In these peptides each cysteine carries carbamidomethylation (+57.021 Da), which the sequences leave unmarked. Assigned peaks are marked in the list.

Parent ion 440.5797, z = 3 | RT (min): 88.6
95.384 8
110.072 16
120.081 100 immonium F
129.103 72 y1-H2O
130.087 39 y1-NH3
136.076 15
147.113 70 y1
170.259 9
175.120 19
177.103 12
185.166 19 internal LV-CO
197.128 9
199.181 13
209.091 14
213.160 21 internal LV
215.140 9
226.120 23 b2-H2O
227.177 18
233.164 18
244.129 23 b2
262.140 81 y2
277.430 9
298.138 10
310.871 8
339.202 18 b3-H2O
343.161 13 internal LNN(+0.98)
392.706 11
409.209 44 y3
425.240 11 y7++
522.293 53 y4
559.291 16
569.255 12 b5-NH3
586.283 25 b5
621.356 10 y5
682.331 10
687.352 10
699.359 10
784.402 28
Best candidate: DKLNN(+0.98)LVLFDK (65%) or DKLN(+0.98)NLVLFDK (35%)
Species: Homo sapiens

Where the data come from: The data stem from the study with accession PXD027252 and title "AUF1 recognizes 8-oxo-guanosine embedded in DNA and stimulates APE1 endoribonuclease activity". Sampled organism(s): Homo sapiens. The proteins were cleaved with trypsin. Acquisition details: instrument Q Exactive, fragmentation HCD.